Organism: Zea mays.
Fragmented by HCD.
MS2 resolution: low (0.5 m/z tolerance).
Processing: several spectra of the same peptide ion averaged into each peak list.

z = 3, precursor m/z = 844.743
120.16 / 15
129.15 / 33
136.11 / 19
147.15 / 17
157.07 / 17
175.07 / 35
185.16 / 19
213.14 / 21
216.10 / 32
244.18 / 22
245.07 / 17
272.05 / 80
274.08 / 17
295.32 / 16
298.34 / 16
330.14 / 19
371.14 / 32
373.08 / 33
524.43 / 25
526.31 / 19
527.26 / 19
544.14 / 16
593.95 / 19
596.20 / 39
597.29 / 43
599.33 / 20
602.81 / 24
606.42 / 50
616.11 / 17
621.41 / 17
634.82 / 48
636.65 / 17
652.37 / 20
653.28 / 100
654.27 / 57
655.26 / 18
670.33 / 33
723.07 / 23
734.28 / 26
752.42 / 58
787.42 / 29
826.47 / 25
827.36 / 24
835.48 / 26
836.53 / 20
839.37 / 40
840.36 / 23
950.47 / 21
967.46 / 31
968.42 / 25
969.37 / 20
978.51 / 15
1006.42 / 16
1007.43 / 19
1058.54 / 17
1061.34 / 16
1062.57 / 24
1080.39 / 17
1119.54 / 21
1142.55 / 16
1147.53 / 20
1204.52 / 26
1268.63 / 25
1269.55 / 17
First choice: SQSSN[Deamidated]QYGGGLLAGPM[Oxidation]QSVGPQVPR (low) / SQSSNQ[Deamidated]YGGGLLAGPM[Oxidation]QSVGPQVPR (very low) / SQ[Deamidated]SSNQYGGGLLAGPM[Oxidation]QSVGPQVPR (very low)
The doubt is over which residue is modified.
Ions assigned for the leading candidate: 136.11 = imm(Y), 157.07 = y1-H2O, 175.07 = y1, 216.10 = b2, 272.05 = y2, 371.14 = y3, 373.08 = b4-NH3, 596.20 = y5, 597.29 = b12++, 606.42 = y11++, 616.11 = b6-NH3, 634.82 = y12++, 652.37 = b14-H2O++, 653.28 = y6, 670.33 = y13++, 734.28 = y7-H2O, 752.42 = y7, 839.37 = y8, 950.47 = y19++ or y9-NH3, 967.46 = y9, 1080.39 = b11, 1268.63 = y12, 1269.55 = y12 M+1